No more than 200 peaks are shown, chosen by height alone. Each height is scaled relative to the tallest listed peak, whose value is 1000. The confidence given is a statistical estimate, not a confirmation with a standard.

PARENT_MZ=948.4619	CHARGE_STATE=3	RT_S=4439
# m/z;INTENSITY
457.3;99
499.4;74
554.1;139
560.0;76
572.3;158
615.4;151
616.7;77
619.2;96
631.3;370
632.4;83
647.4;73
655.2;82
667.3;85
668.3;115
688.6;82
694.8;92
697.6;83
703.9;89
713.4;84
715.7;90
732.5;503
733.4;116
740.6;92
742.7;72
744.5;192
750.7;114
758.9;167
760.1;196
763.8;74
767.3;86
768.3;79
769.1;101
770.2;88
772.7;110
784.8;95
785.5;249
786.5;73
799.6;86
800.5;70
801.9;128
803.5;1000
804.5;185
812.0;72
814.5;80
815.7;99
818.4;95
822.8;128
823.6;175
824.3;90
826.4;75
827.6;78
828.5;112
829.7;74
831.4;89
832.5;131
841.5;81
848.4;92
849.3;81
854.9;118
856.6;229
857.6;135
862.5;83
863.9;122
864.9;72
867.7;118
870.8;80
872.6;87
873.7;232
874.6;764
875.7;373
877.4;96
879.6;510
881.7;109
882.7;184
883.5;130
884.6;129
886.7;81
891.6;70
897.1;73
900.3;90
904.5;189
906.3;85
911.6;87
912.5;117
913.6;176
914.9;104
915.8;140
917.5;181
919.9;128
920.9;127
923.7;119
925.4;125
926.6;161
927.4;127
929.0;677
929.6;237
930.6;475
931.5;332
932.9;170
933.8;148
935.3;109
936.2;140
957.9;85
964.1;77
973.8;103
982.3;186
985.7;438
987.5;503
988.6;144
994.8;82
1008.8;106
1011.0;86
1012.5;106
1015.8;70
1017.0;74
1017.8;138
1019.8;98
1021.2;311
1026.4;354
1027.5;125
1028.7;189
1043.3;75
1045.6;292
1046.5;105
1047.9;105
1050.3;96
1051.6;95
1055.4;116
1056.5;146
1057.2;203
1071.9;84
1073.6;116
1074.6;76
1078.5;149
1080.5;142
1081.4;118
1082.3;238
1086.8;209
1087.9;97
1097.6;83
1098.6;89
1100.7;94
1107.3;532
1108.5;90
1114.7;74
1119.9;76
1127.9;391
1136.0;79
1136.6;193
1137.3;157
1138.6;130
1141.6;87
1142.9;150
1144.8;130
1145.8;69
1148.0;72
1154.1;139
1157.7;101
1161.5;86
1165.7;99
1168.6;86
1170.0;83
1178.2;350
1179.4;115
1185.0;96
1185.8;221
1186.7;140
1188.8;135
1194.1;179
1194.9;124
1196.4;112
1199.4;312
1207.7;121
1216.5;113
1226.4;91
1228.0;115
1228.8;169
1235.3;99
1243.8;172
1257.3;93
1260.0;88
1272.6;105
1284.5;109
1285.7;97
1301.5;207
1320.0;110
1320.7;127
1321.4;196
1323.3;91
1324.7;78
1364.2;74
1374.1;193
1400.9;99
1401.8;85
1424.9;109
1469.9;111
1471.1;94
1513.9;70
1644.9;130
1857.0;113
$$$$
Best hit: EEVVDPEDIDM[Oxidation]LQDLVLAATNE[Carbamidomethyl]ALK, low, 60%; or EEVVDPEDIDM[Oxidation]LQDLVLAATNEALK[Carbamidomethyl], very low, 5%
Positional isomers that this scan does not fully resolve.
Identified fragments (best match): 457.3 [b4+], 499.4 [y4-H2O+], 572.3 [b5+], 631.3 [y5+], 632.4 [y5+ iso1], 732.5 [y6+], 733.4 [y6+ iso1], 803.5 [y7+], 804.5 [y7+ iso1], 874.6 [y8+], 875.7 [y8+ iso1], 879.6 [b15++], 913.6 [b8+], 929.0 [b16++], 985.7 [b17++], 987.5 [y9+], 988.6 [y9+ iso1], 1021.2 [b18++], 1026.4 [b9+], 1027.5 [b9+ iso1], 1056.5 [b19++], 1086.8 [y10+], 1087.9 [y10+ iso1], 1107.3 [b20++], 1136.6 [y20++], 1141.6 [b10+], 1199.4 [y11+], 1243.8 [y22++], 1257.3 [b22++], 1857.0 [b16+]

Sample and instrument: Derived from Bacillus subtilis subsp. subtilis str. 168. Sample conditions: strain: 168 trp+; material: cells (intracellular proteins); extract: Lys-C digest; method: LTQ Orbitrap Elite, CID. How were the ions fragmented? By CID. The fragment scans are low resolution (about ±0.5 m/z).